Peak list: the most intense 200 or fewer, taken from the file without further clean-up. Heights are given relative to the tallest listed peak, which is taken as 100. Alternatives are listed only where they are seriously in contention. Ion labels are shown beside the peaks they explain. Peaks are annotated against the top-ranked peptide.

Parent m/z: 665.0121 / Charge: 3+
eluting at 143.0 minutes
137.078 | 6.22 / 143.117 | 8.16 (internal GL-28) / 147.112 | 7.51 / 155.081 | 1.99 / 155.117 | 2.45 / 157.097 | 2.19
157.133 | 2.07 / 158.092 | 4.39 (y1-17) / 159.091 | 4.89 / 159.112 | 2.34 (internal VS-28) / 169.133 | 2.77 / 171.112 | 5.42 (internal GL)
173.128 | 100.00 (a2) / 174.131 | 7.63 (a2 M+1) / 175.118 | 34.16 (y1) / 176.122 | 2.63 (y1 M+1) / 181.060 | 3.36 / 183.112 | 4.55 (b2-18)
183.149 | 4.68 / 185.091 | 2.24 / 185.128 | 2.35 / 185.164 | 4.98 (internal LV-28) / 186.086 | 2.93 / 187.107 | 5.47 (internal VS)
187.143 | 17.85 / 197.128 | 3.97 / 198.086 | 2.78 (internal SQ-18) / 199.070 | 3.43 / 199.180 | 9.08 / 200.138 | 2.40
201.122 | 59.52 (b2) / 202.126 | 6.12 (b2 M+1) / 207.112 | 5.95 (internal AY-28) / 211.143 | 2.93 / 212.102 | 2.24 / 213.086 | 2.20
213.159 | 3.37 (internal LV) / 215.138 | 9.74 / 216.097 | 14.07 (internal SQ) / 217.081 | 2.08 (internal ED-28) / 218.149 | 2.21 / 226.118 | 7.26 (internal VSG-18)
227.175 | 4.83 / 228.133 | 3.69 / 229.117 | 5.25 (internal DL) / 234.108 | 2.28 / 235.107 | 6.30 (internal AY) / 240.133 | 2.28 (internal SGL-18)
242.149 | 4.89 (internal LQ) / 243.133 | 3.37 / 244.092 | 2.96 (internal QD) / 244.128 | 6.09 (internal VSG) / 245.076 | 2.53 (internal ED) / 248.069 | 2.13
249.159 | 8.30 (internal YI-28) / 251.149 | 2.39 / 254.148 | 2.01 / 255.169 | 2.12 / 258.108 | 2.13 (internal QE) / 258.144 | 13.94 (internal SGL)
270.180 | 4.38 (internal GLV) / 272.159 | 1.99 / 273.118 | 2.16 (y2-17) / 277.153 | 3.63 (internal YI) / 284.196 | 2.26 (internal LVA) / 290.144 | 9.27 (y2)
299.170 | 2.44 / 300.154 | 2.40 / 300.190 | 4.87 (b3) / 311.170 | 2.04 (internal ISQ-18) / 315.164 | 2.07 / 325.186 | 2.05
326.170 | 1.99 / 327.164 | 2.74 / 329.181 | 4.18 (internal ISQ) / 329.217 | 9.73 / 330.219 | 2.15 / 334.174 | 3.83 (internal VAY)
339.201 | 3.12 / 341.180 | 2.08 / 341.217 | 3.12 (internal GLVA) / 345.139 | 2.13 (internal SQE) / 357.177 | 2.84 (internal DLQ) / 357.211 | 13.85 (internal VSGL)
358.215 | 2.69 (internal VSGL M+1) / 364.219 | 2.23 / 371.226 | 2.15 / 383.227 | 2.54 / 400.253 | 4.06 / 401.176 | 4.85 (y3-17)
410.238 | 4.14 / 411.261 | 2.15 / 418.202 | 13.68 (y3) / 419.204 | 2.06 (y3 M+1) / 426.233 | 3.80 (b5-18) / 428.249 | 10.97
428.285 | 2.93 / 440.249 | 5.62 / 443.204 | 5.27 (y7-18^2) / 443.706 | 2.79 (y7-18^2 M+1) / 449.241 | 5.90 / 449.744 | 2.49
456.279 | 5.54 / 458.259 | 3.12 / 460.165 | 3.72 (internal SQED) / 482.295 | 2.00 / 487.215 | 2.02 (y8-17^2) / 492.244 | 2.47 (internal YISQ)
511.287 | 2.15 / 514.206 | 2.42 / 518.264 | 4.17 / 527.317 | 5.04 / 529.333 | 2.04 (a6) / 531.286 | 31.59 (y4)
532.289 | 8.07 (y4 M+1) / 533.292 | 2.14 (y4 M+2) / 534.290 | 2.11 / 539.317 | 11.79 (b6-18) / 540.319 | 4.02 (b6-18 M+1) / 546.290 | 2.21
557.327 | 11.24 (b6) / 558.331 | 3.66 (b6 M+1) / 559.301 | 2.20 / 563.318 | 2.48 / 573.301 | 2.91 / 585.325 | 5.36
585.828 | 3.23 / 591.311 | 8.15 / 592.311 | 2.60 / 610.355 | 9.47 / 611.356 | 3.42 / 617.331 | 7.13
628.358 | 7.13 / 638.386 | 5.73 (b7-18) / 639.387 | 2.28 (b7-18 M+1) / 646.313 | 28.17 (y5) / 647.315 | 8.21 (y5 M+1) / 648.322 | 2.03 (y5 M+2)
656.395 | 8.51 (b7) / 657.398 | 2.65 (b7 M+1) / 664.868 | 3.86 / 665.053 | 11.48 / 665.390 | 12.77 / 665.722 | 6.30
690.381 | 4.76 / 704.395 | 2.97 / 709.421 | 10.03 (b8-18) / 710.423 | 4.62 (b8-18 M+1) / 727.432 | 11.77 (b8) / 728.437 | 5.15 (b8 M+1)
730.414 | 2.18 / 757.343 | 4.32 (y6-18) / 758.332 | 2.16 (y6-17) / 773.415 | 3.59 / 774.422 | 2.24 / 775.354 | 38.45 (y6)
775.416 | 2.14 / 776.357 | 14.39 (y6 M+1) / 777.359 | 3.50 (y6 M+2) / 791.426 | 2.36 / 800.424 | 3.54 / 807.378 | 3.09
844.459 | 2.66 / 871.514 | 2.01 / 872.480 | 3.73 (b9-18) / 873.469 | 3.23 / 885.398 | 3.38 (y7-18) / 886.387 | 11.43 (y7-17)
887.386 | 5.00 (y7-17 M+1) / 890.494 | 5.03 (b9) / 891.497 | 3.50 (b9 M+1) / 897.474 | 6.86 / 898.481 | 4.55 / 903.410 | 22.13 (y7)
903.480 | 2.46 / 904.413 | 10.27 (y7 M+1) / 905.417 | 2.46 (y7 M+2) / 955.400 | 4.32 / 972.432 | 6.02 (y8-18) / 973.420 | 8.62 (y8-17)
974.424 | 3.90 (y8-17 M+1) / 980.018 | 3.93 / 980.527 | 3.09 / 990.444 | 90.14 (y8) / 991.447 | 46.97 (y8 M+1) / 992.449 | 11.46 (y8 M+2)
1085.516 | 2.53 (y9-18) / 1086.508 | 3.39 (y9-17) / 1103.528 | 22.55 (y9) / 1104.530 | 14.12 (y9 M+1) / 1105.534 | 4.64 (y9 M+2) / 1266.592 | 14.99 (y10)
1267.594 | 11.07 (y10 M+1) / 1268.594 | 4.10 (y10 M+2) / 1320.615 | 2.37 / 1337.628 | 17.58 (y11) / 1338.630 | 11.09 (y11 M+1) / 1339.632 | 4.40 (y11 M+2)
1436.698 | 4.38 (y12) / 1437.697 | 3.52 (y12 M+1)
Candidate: TVVSGLVAYISQEDLQDR (prob. 98%)
Precursor mass error: -1.0 ppm
From protein: Tyrosine--tRNA ligase (YARS1, A0A671U9R7)
Position in protein: 429-446
Observed mass: 1992.014 Da
Stretches of unproven order: T1-V2, S4-L6

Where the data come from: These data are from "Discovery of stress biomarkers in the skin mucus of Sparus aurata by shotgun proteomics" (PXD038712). The sample is from Sparus aurata. Conditions of this sample: material: skin mucus; treatment: hypoxia. The protease used was trypsin. Source instrument: Q Exactive.